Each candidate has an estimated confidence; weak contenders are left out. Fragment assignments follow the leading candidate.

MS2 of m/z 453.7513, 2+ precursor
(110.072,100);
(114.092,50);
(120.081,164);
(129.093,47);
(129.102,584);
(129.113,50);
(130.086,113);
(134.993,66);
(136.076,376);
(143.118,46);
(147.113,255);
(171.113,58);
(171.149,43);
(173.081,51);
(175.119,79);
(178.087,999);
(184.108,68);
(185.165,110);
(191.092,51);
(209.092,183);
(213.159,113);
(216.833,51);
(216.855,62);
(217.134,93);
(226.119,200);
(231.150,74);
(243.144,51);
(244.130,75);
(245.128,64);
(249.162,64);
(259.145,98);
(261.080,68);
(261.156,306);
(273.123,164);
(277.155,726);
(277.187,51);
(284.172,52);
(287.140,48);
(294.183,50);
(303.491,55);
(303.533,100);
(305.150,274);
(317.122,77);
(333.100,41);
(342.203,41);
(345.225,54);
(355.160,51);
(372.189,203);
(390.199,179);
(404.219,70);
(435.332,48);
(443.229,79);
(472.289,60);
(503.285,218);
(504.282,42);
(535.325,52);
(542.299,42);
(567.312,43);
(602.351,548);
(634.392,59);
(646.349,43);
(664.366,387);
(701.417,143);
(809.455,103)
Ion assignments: 147.113: y1 +K | 261.156: y2 +N | 390.199: y3 +E | 503.285: y4 +I | 602.351: y5 +V | 701.417: y6 +V | 305.150: b2 +[+42.0106]-YV | 404.219: b3 +V | 646.349: b5 +IE | 129.102: y1-H2O | 130.086: y1-NH3 | 243.144: y2-H2O | 244.130: y2-NH3 | 372.189: y3-H2O | 287.140: b2-H2O | 178.087: a1 | 277.155: a2 | 185.165: internal VI-CO | 213.159: internal VI | 342.203: internal VIE | 136.076: immonium Y
Suggested sequence: [+42.0106]-YVVIENK
Confidence in the match: 85%
Alternatives: none in contention
Mods: acetylation on the N-terminus | Elemental formula: C42H67N9O13 | Monoisotopic mass: 905.4858 Da | Error: +2.4 ppm | Bonds covered: 6 of 6 | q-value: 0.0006 | Precursor neutral mass: 905.488 Da | Residues whose order the peaks leave open: none

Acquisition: Sample species: Cohnella sp. A xanthan-degrading Cohnella sp. isolate from spoiled food thickener was grown on LB, glucose mineral medium or xanthan mineral medium. Culture supernatant secretomes (three biological replicates per medium) were compared by label-free proteomics to find xanthan-induced enzymes, leading to the xanthanase CspXan9 and its novel CBM66 xanthan-binding module. Experimental condition: strain: 56 VKM B-36720; genome: JAZDQE000000000; material: culture supernatant (secretome); extract: in-gel tryptic digest. The proteins had been digested by trypsin. The instrument was Q Exactive HF, and the fragmentation method was HCD.